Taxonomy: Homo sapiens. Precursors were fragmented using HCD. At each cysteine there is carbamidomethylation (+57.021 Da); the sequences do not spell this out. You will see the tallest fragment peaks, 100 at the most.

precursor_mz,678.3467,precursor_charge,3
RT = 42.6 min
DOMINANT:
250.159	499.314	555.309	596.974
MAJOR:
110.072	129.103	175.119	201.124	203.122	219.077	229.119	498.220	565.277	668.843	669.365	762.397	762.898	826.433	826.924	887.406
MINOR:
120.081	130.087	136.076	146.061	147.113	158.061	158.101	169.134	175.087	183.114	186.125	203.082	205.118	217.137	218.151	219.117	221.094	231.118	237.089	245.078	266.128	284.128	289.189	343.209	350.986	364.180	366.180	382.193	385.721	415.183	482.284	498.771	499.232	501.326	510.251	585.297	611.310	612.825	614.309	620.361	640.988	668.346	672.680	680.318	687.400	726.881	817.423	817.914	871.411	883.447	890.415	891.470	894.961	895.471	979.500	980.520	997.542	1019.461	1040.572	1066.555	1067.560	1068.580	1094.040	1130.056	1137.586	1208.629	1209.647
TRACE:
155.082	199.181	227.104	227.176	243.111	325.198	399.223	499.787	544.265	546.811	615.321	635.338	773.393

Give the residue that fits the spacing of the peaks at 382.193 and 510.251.
The interval measures 128.058 and matches glutamine (Q), residue mass 128.059.

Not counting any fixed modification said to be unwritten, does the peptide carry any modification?
None to report.

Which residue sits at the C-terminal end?
Arginine, symbol R.

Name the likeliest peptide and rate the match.
1) LMHQAVEDLPEGVDPARR, 99%

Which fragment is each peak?
175.119 -> y1 | 499.314 -> y4 | 250.159 -> y4^2 | 385.721 -> y7^2 | 498.771 -> y9^2 | 555.309 -> y10^2 | 612.825 -> y11^2 | 726.881 -> y13^2 | 762.397 -> y14^2 | 826.433 -> y15^2 | 894.961 -> y16^2 | 596.974 -> y16^3 | 382.193 -> b3 | 510.251 -> b4 | 482.284 -> y4-NH3 | 979.500 -> y9-NH3 | 668.346 -> y12-H2O^2 | 668.843 -> y12-NH3^2 | 817.423 -> y15-H2O^2 | 817.914 -> y15-NH3^2 | 364.180 -> b3-H2O | 217.137 -> a2 | 672.680 -> p-NH3^3 | 284.128 -> internal PEG | 325.198 -> internal PAR | 415.183 -> internal AVED | 498.220 -> internal PEGVD | 110.072 -> Imm-H | 762.898 -> y14^2 iso1 | 895.471 -> y16^2 iso1